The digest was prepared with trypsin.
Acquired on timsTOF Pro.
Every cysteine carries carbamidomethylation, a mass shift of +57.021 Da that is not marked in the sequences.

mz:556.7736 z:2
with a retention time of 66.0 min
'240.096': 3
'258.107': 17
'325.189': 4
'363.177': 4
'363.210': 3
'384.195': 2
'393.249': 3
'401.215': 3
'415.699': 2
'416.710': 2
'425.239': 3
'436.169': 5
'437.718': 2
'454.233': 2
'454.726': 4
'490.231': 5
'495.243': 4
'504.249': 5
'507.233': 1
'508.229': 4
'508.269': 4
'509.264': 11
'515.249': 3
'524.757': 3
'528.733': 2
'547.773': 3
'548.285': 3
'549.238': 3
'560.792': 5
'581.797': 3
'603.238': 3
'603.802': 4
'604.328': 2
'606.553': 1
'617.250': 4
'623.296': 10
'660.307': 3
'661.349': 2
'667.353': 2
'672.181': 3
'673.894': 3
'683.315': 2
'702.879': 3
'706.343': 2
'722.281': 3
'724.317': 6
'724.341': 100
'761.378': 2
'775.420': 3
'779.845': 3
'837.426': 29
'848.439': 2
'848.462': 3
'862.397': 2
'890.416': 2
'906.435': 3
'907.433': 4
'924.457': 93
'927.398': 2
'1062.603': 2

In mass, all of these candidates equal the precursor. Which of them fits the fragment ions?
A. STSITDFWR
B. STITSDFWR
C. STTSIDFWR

Candidate A: STSITDFWR.

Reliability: very high, 99%
What each peak is: 508.27 (y3); 623.30 (y4); 724.34 (y5); 837.43 (y6); 924.46 (y7); 907.43 (y7-NH3); 504.25 (y8-H2O 2+); 258.11 (b3-H2O)